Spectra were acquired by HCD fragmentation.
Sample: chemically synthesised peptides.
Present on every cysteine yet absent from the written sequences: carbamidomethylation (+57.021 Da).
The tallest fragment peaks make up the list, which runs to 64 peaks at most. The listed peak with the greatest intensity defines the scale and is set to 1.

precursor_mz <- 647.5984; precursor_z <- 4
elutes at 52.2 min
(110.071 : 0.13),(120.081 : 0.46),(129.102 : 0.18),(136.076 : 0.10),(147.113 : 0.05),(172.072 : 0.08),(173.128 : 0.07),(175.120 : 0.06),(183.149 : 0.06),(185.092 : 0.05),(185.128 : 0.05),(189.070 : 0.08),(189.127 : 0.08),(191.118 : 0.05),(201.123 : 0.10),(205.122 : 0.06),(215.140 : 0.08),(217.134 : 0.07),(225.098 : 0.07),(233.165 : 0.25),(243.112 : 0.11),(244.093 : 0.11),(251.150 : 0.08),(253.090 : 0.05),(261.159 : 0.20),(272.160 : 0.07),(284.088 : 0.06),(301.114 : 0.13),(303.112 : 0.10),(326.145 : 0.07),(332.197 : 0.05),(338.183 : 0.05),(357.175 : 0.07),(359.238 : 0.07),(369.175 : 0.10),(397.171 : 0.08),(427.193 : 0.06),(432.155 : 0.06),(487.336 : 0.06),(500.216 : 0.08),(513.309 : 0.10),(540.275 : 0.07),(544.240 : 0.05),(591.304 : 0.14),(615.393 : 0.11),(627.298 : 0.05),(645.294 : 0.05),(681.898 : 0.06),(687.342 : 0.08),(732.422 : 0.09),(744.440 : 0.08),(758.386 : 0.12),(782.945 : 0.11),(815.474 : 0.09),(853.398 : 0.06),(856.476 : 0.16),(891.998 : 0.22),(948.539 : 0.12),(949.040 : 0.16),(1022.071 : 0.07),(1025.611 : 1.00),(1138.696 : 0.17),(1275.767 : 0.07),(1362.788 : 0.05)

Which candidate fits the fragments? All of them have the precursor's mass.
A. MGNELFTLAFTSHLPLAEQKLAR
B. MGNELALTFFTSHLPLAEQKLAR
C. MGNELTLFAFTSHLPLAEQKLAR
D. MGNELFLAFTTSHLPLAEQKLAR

Answer D: MGNELFLAFTTSHLPLAEQKLAR.

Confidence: very high
Interpreted peaks: imm H at 110.071, imm F at 120.081, int(GN) at 172.072, y1 at 175.120, int(LA) at 185.128, b2 at 189.070, int(SH) at 225.098, int(LF-CO) at 233.165, int(NE) at 244.093, int(HL) at 251.150, int(LF) at 261.159, int(GNE) at 301.114, b3 at 303.112, int(TSH) at 326.145, int(FLA) at 332.197, int(SHL) at 338.183, int(NEL) at 357.175, y3 at 359.238, int(TTSH) at 427.193, b4 at 432.155, y4 at 487.336, y9 2+ at 513.309, y5 at 615.393, y12 2+ at 681.898, y13 2+ at 732.422, y6 at 744.440, y14 2+ at 782.945, y7 at 815.474, y15 2+ at 856.476, y16 2+ at 891.998, y17 2+ at 948.539, y17 2+ M+1 at 949.040, y18 2+ at 1022.071, y9 at 1025.611, y10 at 1138.696, y11 at 1275.767, y12 at 1362.788